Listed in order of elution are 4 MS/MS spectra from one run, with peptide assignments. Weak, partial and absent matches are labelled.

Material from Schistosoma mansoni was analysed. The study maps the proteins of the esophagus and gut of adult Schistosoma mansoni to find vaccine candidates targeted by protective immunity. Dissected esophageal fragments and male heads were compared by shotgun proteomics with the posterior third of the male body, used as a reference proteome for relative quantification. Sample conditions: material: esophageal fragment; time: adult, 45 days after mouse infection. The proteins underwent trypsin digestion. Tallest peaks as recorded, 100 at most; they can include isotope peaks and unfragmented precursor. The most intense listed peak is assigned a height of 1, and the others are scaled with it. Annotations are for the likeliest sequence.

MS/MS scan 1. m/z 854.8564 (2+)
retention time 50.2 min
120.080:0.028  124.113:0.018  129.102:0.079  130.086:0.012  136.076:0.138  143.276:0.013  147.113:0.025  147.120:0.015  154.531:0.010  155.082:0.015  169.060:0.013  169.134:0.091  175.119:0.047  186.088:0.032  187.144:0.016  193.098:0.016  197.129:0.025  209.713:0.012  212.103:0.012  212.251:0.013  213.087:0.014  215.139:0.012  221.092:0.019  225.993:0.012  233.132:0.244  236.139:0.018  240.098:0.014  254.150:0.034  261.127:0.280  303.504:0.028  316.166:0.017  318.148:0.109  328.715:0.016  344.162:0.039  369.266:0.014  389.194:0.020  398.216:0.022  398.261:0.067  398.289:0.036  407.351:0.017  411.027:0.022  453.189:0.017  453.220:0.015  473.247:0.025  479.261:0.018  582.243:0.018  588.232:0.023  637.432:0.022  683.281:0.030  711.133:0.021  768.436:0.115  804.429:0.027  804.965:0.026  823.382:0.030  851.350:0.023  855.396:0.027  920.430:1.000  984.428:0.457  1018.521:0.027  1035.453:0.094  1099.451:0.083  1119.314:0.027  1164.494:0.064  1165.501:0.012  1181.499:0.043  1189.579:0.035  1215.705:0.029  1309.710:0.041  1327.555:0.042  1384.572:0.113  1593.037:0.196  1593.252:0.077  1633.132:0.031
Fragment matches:
120.080,immonium F
136.076,immonium Y
175.119,y1
197.129,b2-CH4SO
233.132,a2
254.150,b3-CH4SO
261.127,b2
318.148,b3
389.194,y3-CH4SO
453.189,y3
582.243,y4
683.281,y5
823.382,y7-CH4SO
920.430,y8-CH4SO
984.428,y8
1035.453,y9-CH4SO
1099.451,y9
1164.494,y10-CH4SO
1165.501,y10-CH4SO M+1
1327.555,y11-CH4SO
Best match: M[Oxidation]LGYEDPGFTEMM[Oxidation]R (50%); else M[Oxidation]LGYEDPGFTEM[Oxidation]MR (45%)
Same sequence; the site is what is uncertain.

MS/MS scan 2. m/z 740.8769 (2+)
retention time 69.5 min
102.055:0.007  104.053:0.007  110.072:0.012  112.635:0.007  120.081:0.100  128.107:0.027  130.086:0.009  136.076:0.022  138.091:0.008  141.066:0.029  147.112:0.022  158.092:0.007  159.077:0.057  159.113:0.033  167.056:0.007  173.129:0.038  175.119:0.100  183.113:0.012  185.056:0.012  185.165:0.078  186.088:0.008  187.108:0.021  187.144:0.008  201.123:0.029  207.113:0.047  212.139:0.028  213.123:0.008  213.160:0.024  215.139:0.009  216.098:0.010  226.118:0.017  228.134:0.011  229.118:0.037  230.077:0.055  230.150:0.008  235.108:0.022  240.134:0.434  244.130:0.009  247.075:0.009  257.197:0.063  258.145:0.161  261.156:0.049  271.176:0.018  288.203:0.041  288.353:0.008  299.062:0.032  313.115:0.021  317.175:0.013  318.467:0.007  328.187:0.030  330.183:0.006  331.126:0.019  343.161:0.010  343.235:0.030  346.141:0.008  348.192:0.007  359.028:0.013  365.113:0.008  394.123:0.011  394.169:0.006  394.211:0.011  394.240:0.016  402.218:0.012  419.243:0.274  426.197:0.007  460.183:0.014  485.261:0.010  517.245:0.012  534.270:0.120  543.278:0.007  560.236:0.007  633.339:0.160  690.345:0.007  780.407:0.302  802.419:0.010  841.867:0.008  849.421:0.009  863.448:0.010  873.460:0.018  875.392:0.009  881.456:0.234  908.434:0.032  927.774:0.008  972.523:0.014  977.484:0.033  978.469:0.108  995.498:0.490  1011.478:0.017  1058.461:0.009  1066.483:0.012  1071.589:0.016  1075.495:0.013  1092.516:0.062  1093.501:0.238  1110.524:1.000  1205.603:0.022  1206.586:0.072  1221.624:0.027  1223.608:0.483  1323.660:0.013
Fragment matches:
104.053,immonium M
120.081,immonium F
141.066,b2-H2O
158.092,y1-NH3
159.077,b2
159.113,int SV-CO
175.119,y1
185.165,int VI-CO
187.108,int SV
201.123,int ID-CO
213.160,int VI
216.098,int NT
229.118,int ID
230.077,int DN
230.150,a3
240.134,b3-H2O
247.075,int DM
258.145,b3
271.176,y2-NH3
288.203,y2
313.115,int DNT-H2O
328.187,int VID
330.183,int TFV-H2O
331.126,int DNT
343.161,int IDN
346.141,int VDM
348.192,int TFV
402.218,y3-NH3
419.243,y3
517.245,y4-NH3
534.270,y4
633.339,y5
780.407,y6
863.448,y7-H2O
881.456,y7
977.484,y8-H2O
978.469,y8-NH3
995.498,y8
1092.516,y9-H2O
1093.501,y9-NH3
1110.524,y9
1205.603,y10-H2O
1206.586,y10-NH3
1223.608,y10
Best match: ASVIDNTFVDMLR (99%)
Matched intensity: 85%

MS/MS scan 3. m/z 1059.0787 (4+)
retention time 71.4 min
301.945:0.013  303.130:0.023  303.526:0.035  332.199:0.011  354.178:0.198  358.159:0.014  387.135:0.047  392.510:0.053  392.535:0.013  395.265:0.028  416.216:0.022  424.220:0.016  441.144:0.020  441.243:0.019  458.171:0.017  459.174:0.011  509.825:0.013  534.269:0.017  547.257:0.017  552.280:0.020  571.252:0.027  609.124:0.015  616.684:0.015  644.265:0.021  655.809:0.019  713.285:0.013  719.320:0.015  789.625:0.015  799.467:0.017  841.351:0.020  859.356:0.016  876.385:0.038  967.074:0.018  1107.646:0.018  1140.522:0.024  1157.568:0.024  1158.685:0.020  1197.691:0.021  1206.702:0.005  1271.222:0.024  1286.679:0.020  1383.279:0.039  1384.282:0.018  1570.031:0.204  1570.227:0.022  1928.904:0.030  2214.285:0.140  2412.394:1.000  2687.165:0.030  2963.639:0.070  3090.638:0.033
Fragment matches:
303.130,b3
354.178,int PQQ
395.265,int PALL
416.216,b4
424.220,int PTPQ
509.825,y9 2+
547.257,b5
552.280,int PTPQQ
644.265,b6-NH3
859.356,b8-NH3
876.385,b8
1107.646,y21 2+
1140.522,b11-NH3
1157.568,b11
1197.691,y23-H2O 2+
1206.702,y23 2+
1383.279,y26 2+
2214.285,y21
2412.394,y23
2963.639,y28
Best match: TSNLMNSQPALLPTPQQPTPSVGTVATIQLEVPRPPAIIR (90%)
Matched intensity: 68%

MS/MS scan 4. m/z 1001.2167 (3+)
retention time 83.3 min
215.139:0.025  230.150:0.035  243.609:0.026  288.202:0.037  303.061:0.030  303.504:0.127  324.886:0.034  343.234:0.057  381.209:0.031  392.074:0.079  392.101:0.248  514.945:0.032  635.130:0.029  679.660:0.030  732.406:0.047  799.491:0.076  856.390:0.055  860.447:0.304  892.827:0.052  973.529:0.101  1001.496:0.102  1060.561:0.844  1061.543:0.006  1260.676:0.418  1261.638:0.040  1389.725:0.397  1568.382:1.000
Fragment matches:
215.139,int LT
230.150,b2
288.202,y2
343.234,b3
799.491,b7
860.447,y7
973.529,y8
1060.561,y9
1260.676,y11
1389.725,y12
Best match: TKLTLEIKDLQSEIESLSLENSELIR (90%)
Matched intensity: 54%